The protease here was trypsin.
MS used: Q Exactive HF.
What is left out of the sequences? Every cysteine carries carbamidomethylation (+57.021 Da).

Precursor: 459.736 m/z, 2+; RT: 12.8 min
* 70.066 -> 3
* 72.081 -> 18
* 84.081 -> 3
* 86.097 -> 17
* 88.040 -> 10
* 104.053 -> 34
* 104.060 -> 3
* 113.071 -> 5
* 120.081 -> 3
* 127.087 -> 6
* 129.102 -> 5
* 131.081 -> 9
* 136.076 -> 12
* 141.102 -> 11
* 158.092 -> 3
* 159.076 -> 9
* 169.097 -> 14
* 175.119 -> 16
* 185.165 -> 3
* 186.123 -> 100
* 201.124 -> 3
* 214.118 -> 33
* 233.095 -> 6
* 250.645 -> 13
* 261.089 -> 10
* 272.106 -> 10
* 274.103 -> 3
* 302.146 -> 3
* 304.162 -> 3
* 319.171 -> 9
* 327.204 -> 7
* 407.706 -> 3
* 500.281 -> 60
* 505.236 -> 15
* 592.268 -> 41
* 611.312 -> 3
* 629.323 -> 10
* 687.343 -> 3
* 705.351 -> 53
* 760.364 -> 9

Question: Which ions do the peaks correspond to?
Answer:
  175.119 y1
  319.171 y3
  505.236 y5
  592.268 y6
  705.351 y7
  214.118 b2
  327.204 b3
  158.092 y1-NH3
  302.146 y3-NH3
  186.123 a2
  201.124 internal LS
  274.103 internal SGE
  72.081 Imm-V
  86.097 Imm-L/I

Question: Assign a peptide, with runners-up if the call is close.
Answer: NVLSGESGR - secure

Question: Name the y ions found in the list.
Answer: y1, y3, y5, y6 and y7.

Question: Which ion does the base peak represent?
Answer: For m/z 186.123, the assignment is a2: the first 2 residues (NV), charge 1+, minus CO.

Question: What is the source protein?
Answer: Rieske domain-containing protein (ASPBRDRAFT_43625, A0A1L9UKJ0), residues 71 to 79.